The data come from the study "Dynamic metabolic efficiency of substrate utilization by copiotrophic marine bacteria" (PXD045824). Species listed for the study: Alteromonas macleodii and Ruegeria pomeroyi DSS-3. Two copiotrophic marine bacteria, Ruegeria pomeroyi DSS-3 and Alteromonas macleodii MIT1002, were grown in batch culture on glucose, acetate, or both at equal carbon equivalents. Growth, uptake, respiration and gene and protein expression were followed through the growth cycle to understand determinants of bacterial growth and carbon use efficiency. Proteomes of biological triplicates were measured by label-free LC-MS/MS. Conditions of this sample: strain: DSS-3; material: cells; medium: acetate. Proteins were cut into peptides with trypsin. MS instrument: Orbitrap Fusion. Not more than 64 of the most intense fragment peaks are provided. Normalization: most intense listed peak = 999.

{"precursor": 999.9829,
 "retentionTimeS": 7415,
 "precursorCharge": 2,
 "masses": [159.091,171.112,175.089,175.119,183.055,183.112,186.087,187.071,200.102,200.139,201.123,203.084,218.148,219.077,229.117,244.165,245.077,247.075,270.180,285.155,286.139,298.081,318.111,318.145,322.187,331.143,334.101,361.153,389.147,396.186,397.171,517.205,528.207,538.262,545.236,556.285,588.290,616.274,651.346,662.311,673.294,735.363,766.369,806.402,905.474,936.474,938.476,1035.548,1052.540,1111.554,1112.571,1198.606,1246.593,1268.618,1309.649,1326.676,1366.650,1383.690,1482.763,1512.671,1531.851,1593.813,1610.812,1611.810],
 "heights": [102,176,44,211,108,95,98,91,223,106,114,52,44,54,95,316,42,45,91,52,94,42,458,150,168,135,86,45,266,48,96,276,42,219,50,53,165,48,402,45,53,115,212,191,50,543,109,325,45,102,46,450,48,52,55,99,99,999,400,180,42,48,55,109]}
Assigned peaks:
175.119,y1
322.187,y2
538.262,y4
651.346,y5
766.369,y6
936.474,y8
1035.548,y9
1198.606,y10
1326.676,y11
1383.690,y12
1482.763,y13
1610.812,y14
187.071,b2
318.111,b3
389.147,b4
517.205,b5
616.274,b6
673.294,b7
1309.649,y11-NH3
1366.650,y12-NH3
361.153,a4
171.112,internal-GL
175.089,internal-MA-CO
183.112,internal-IS-H2O
186.087,internal-GQ
200.102,internal-AQ
201.123,internal-IS
203.084,internal-MA
229.117,internal-LD
247.075,internal-DM
270.180,internal-VGL
285.155,internal-QVG
286.139,internal-GLD
331.143,internal-MAQ
Top candidate: ADMAQVGQYVGLDISEFR [99%]
Modified residues: none | Error: -0.2 ppm | Explained intensity: 72% | Cleavages seen: 14 of 17 | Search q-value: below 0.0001